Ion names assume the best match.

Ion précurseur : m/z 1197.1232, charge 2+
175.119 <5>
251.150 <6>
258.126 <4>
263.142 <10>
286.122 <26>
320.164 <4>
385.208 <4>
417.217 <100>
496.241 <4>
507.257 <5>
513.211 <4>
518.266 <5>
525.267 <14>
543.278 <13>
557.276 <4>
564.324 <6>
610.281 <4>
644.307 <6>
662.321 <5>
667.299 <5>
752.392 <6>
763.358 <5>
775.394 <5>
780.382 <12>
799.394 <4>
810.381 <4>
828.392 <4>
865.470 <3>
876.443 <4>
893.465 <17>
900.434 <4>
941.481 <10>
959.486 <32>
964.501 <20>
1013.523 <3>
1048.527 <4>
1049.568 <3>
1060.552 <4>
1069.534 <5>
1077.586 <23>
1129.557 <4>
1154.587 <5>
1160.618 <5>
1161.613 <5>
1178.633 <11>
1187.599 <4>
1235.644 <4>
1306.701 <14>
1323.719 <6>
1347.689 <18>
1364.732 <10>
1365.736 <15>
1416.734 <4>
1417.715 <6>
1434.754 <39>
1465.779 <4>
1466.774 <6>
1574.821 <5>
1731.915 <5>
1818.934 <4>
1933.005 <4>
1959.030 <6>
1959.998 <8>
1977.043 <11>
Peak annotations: 263.142 y2 +ML, 320.164 y3 +G, 417.217 y4 +P, 518.266 y5 +T, 662.321 y7 +SG, 775.394 y8 +L, 959.486 y10 +PS, 251.150 b2 +HL, 496.241 b4 +MN, 610.281 b5 +N, 667.299 b6 +G, 780.382 b7 +L, 893.465 b8 +L, 964.501 b9 +A, 1077.586 b10 +L, 1178.633 b11 +T, 1235.644 b12 +G, 1306.701 b13 +A, 1434.754 b14 +Q, 1731.915 b17 +PSL, 1818.934 b18 +S, 1977.043 b20 +GT, 557.276 y6-H2O, 644.307 y7-H2O, 941.481 y10-H2O, 1069.534 y11-H2O, 763.358 b7-NH3, 876.443 b8-NH3, 1060.552 b10-NH3, 1160.618 b11-H2O, 1161.613 b11-NH3, 1416.734 b14-H2O, 1417.715 b14-NH3, 1959.030 b20-H2O, 1959.998 b20-NH3, 752.392 a7, 865.470 a8, 286.122 internal PGM, 385.208 internal PSLS, 543.278 internal PSLSGT
What it could be: {"HLMNNGLLALTGAQPSLSGTPGML": "very high, 99%"}
Monoisotopic mass: 2392.2243 Da
Precursor error: +3.2 ppm
Matched intensity: 77%
Bond coverage: 19 of 23
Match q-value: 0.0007
From protein: Dihydropteridine reductase (NEMVEDRAFT_v1g242045, A7S0R5)
Residues: 122-145
Taxon: Nematostella vectensis
Neutral mass: 2392.232 Da
Order not shown by the fragments: H1-L2, M3-N4, P15-S16, M23-L24

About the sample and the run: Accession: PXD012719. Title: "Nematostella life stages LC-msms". Sample origin: Nematostella vectensis. The enzyme used for digestion was trypsin. Fragment spectra were generated by HCD and measured on Q Exactive.